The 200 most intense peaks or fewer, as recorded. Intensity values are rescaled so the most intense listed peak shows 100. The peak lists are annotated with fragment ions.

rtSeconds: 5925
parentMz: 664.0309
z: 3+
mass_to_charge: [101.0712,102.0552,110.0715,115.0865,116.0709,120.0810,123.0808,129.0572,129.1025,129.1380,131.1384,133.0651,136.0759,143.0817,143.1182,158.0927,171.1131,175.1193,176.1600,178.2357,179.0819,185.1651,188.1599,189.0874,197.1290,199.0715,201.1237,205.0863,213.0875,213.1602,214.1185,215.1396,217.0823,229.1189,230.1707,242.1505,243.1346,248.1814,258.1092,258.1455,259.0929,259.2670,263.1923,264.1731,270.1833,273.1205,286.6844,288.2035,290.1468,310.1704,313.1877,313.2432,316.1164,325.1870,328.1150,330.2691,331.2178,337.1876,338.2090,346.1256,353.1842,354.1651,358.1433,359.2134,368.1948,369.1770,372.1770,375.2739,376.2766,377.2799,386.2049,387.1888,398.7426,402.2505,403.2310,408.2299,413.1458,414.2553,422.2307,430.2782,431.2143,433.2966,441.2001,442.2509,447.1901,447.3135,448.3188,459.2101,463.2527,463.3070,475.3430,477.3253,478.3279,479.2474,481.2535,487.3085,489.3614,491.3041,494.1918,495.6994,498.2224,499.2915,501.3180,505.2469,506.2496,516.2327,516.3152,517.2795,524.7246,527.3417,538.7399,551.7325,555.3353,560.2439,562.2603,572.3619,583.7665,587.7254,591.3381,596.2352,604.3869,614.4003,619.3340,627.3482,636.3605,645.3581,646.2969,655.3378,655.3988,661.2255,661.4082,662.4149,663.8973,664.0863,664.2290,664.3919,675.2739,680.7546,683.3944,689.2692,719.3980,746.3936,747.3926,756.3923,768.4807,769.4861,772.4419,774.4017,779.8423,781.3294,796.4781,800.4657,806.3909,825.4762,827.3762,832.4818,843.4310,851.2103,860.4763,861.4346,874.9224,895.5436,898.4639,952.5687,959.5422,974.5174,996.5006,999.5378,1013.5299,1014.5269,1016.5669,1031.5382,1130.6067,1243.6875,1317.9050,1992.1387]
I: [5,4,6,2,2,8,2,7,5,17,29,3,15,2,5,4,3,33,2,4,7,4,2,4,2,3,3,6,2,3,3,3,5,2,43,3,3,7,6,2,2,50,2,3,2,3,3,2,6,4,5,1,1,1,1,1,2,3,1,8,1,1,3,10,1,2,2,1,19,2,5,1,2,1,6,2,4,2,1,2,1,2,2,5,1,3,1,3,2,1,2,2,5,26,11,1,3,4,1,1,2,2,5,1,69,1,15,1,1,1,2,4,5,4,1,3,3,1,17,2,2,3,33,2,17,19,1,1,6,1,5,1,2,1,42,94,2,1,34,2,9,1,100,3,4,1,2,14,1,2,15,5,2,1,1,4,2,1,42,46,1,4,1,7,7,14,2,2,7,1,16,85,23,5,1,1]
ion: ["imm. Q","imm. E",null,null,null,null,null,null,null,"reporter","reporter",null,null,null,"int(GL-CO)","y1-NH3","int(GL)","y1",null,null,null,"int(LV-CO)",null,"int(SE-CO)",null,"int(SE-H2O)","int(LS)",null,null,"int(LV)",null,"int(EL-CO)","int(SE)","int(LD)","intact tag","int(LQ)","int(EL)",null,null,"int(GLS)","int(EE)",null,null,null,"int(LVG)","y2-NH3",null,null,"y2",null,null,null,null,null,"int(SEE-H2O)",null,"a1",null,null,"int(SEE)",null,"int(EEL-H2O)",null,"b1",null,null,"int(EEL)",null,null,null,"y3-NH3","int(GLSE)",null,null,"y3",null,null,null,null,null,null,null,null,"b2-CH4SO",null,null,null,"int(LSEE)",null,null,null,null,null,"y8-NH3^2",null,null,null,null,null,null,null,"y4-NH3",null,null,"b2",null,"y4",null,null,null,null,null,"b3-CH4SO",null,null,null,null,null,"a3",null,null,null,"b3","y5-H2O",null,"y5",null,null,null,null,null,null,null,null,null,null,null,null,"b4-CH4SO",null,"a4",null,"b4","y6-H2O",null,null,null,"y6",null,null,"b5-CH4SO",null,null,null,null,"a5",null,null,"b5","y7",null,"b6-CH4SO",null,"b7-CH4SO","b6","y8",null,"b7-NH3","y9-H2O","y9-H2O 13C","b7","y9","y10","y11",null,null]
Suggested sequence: [+229.1629]-EM[+15.9949]LQLVGLSEELLDR
Estimated probability: 0.99
Elemental formula: C83[13C]4H149N20[15N]O29S
Theoretical neutral mass: 1989.0655 Da
Precursor error: +2.7 ppm
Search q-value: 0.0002
Measured neutral mass: 1989.071 Da
Order not fixed by the main ion series: none

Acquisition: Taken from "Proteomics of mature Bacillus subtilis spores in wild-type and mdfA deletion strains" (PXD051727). Species sampled: Bacillus subtilis PY79. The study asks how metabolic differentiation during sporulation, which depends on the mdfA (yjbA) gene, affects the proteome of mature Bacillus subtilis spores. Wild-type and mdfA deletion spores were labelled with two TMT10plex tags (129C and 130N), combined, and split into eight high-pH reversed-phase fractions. Peptides were generated by digestion with trypsin. The instrument was Orbitrap Fusion.